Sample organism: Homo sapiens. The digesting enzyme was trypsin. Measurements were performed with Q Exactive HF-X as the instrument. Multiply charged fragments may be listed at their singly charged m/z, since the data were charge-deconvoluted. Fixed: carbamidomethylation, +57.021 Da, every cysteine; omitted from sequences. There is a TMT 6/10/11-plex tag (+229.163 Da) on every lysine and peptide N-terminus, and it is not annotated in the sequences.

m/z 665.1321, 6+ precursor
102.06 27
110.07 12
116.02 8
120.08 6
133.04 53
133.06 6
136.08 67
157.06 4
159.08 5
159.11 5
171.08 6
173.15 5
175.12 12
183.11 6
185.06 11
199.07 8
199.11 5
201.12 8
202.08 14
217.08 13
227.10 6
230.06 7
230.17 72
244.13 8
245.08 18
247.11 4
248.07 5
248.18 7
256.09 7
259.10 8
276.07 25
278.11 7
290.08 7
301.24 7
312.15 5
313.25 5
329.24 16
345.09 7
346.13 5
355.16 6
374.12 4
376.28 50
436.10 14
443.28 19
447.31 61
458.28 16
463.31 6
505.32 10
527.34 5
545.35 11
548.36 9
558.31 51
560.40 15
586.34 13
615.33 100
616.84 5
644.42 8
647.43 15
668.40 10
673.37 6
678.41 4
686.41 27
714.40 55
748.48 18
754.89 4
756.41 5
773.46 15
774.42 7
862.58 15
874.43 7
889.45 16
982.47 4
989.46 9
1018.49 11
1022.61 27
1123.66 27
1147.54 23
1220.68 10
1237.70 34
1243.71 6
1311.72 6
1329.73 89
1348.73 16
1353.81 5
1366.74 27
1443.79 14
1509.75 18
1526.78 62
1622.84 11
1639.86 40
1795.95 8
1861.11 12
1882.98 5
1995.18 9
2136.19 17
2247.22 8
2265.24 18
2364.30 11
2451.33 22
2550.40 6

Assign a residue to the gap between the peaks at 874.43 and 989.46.
Difference 115.03, in line with aspartate (D) (residue mass 115.03).

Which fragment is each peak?
m/z 376.28: y1 +K
m/z 505.32: y2 +E
m/z 862.58: y3 +K
m/z 1022.61: y4 +C
m/z 1123.66: y5 +T
m/z 1237.70: y6 +N
m/z 1366.74: y7 +E
m/z 1526.78: y8 +C
m/z 1639.86: y9 +I
m/z 1795.95: y11 +GV
m/z 1882.98: y12 +S
m/z 329.24: b1 +V
m/z 443.28: b2 +N
m/z 558.31: b3 +D
m/z 615.33: b4 +G
m/z 714.40: b5 +V
m/z 874.43: b6 +C
m/z 989.46: b7 +D
m/z 1220.68: y6-NH3
m/z 1348.73: y7-H2O
m/z 1509.75: y8-NH3
m/z 754.89: y8-H2O 2+
m/z 1622.84: y9-NH3
m/z 301.24: a1
m/z 686.41: a5
m/z 159.08: internal-GT
m/z 199.07: internal-TD-H2O
m/z 202.08: internal-NS
m/z 217.08: internal-TD
m/z 244.13: internal-SGV
m/z 245.08: internal-DE
m/z 248.07: internal-CD-CO
m/z 259.10: internal-NSG
m/z 276.07: internal-CD
m/z 278.11: internal-YN
m/z 290.08: internal-CE
m/z 346.13: internal-TDE
m/z 436.10: internal-CDC
m/z 102.06: immonium E
m/z 133.04: immonium C(cam)
m/z 136.08: immonium Y
m/z 230.17: whole tag

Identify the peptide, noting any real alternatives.
VNDGVCDCCDGTDEYNSGVICENTCKEK 99%

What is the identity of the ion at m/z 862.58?
m/z 862.58 is identified as y3, representing the last 3 residues (KEK), charge 1+.

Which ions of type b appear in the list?
b1, b2, b3, b4, b5, b6 and b7.